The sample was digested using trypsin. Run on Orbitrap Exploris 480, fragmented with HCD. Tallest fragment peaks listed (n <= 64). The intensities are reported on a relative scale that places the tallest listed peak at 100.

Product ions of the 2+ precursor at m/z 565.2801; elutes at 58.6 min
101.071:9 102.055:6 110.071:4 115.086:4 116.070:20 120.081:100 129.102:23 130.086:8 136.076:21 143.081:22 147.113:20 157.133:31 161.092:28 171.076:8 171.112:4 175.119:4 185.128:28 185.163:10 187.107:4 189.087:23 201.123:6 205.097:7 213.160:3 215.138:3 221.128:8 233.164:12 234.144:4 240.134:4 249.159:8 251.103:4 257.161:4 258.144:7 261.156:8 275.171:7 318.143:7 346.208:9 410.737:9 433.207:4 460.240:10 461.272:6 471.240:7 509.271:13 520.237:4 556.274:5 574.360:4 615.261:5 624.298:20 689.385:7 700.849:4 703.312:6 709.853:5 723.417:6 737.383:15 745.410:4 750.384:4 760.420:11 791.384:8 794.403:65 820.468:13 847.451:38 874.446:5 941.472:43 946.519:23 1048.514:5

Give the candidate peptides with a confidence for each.
STFGLDYAQK 99%

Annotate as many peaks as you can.
- y1, 147.113
- y2, 275.171
- y3, 346.208
- y4, 509.271
- y5, 624.298
- y6, 737.383
- y7, 794.403
- y8, 941.472
- y8^2, 471.240
- b2, 189.087
- y1-18, 129.102
- y1-17, 130.086
- y2-18, 257.161
- y2-17, 258.144
- b2-18, 171.076
- b3-18, 318.143
- a2, 161.092
- p-18^2, 556.274
- GL internal, 171.112
- FG internal, 205.097
- FGLD internal, 433.207
- imm. Q, 101.071
- imm. F, 120.081
- imm. Y, 136.076
Probably co-isolated: ALVSADITVNK/2 at m/z 565.82, with b2 185.128, y2 261.156, y4 461.272, y5 574.360, y6 689.385, y7 760.420, y8 847.451, y9 946.519